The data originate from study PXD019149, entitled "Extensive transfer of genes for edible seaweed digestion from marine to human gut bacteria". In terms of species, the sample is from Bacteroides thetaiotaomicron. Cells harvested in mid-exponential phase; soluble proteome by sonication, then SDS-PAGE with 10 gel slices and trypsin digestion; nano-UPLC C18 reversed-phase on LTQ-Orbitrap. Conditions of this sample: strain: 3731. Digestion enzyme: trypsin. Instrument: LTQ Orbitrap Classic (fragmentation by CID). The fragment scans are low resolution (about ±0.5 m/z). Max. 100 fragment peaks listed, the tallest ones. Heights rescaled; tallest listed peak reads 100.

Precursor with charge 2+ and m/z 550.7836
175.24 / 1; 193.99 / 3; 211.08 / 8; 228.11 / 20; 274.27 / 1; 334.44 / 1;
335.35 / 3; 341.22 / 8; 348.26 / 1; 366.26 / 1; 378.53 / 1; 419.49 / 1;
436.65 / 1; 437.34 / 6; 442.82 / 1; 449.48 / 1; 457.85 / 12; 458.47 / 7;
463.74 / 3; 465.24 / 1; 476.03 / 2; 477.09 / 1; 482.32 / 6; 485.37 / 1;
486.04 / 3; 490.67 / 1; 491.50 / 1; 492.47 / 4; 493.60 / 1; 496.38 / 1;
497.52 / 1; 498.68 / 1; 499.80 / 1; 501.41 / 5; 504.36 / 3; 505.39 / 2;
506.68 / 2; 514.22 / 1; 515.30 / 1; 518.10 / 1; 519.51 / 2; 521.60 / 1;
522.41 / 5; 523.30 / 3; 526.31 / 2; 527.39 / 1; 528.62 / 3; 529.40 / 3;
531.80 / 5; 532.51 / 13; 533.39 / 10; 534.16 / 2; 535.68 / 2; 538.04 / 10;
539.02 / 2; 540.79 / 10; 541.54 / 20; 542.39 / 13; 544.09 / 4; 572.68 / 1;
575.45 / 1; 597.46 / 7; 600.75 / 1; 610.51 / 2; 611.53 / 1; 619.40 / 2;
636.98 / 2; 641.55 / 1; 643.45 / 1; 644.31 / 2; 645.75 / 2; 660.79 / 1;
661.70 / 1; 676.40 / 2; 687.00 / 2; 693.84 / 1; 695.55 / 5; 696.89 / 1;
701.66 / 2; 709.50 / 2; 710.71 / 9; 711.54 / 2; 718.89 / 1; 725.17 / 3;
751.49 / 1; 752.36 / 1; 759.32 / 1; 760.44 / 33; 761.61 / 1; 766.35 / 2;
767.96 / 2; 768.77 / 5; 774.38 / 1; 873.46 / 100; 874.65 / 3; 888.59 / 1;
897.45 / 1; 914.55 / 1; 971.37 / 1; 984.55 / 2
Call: VQLYDFSTK
ID confidence: very strong, 99%
Modified residues: none
Cleavages seen: 6 of 8
Order not shown by the fragments: S7-K9
Annotated peaks: 873.46 (y7); 760.44 (y6); 228.11 (b2); 541.54 (p-H2O 2+); 341.22 (b3); 211.08 (b2-NH3); 597.46 (y5); 482.32 (y4); 437.34 (y7 2+); 501.41 (y8 2+); 504.36 (b4); 335.35 (y3); 874.65 (y7 isotope); 761.61 (y6 isotope)